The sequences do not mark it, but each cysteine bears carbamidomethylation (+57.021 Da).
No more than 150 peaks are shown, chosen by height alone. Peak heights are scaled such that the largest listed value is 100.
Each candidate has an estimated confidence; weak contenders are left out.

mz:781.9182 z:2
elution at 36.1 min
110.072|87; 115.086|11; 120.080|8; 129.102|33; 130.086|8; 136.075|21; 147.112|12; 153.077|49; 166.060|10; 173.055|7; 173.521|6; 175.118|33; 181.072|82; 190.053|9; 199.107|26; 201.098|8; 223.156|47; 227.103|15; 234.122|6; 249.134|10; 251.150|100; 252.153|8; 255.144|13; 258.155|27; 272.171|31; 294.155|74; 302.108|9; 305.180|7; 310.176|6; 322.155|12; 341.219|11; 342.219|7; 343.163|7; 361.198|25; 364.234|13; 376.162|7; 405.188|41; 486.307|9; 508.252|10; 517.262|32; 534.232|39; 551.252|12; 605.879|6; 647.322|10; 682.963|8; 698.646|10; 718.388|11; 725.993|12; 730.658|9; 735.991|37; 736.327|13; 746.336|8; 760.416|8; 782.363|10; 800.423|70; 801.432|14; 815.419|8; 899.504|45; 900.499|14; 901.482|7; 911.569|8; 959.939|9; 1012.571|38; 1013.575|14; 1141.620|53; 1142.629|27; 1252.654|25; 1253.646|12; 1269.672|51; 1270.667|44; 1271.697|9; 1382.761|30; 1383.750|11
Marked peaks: y1+ 175.118, y2+ 272.171, y4+ 486.307, y7+ 800.423, y8+ 899.504, y9+ 1012.571, y10+ 1141.620, y11+ 1269.672, y12+ 1382.761, b1+ 181.072, b2+ 294.155, b4+ 551.252, y2-NH3+ 255.144, y11-NH3+ 1252.654, b3-NH3+ 405.188, b4-NH3+ 534.232, b5-NH3+ 647.322, a1+ 153.077, imm H 110.072, y7+ M+1 801.432, y8+ M+1 900.499, y9+ M+1 1013.575, y10+ M+1 1142.629, y11+ M+1 1270.667
Top candidate: (carb)-HLQELVGQETLPR
Assignment confidence: 99%
Other contenders: none found
PTMs: carbamylation on the N-terminus
Molecular formula: C67H111N21O22
Calculated monoisotopic mass: 1561.8213 Da
Mass error: +0.4 ppm
Protein: Negative elongation factor B (NELFB, Q8WX92)
Position in protein: 321-333

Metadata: Sampled organism(s): Homo sapiens. Recorded for this sample: material: lung tissue; clinical group: lung squamous cell carcinoma tumor; method: label-free LC-MS/MS, Q Exactive, basic reversed-phase fractionation; fraction: bRPLC fraction 04. Proteolysis was carried out with trypsin. Fragmentation = HCD.